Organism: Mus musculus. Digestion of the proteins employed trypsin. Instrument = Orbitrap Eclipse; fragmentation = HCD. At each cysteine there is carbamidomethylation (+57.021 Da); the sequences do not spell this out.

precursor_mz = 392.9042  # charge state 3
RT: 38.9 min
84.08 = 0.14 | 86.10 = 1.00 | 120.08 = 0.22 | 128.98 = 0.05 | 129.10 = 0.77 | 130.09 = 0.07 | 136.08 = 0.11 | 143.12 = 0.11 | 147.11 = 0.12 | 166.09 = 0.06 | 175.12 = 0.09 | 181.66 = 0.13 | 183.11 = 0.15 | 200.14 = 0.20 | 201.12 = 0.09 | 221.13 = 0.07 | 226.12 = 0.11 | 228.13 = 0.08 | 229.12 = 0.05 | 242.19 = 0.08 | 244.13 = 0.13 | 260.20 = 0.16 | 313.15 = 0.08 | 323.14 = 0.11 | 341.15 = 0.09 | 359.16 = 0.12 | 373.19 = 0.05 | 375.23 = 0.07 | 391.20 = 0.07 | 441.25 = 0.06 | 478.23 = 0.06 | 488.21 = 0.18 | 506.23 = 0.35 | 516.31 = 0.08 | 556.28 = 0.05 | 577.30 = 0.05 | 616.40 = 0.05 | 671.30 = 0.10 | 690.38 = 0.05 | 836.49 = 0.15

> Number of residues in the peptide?
Residues: 10.

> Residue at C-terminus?
Lysine, written K.

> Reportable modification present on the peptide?
No, nothing to report.

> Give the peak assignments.
147.11 (y1), 260.20 (y2), 375.23 (y3), 616.40 (y5), 836.49 (y7), 228.13 (b2), 129.10 (y1-H2O), 130.09 (y1-NH3), 242.19 (y2-H2O), 200.14 (a2), 84.08 (immonium K-NH3), 86.10 (immonium L/I), 136.08 (immonium Y)

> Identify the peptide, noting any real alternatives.
LNIGYIKDLK
Estimated confidence: 0.99